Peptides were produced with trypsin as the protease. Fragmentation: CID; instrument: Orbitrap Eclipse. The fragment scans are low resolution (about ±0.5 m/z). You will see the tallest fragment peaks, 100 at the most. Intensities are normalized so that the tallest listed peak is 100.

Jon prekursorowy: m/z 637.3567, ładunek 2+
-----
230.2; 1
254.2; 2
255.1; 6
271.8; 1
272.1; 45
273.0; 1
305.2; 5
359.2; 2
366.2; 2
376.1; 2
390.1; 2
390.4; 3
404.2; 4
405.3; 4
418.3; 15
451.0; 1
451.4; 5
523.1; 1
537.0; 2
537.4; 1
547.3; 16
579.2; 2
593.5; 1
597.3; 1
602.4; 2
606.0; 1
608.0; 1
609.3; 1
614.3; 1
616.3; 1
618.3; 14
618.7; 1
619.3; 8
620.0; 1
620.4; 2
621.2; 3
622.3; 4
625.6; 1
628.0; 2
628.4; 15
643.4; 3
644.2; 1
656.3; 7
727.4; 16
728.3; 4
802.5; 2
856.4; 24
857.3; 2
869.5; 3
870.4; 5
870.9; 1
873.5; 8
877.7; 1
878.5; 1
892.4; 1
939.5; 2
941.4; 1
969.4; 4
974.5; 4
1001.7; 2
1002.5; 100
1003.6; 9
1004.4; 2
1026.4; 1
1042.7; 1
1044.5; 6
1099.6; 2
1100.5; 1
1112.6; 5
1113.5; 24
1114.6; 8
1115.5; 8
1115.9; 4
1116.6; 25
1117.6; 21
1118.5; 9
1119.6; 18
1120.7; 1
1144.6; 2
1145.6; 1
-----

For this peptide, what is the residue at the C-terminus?
R, that is, arginine.

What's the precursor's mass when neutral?
Multiplying (m/z − 1.00728) by 2 gives a neutral mass of 1272.699 Da.

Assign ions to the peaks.
272.1 (y2), 656.3 (y6), 727.4 (y7), 856.4 (y8), 418.3 (b1), 547.3 (b2), 618.3 (b3), 873.5 (b6), 1002.5 (b7), 255.1 (y2-NH3), 390.4 (a1), 974.5 (a7), 628.4 (precursor-H2O^2), 728.3 (y7 isotope), 857.3 (y8 isotope), 1003.6 (b7 isotope)

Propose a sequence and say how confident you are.
[TMTpro]-IEAPSAEPR (0.99)

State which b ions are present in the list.
b1, b2, b3, b6 and b7.

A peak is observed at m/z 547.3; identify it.
The peak at m/z 547.3 is b2: the first 2 residues (IE), charge 1+.

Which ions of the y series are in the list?
y2, y6, y7 and y8.

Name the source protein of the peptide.
Uncharacterized protein (KY5_3279c, A0A291Q9X7), residues 48 to 56.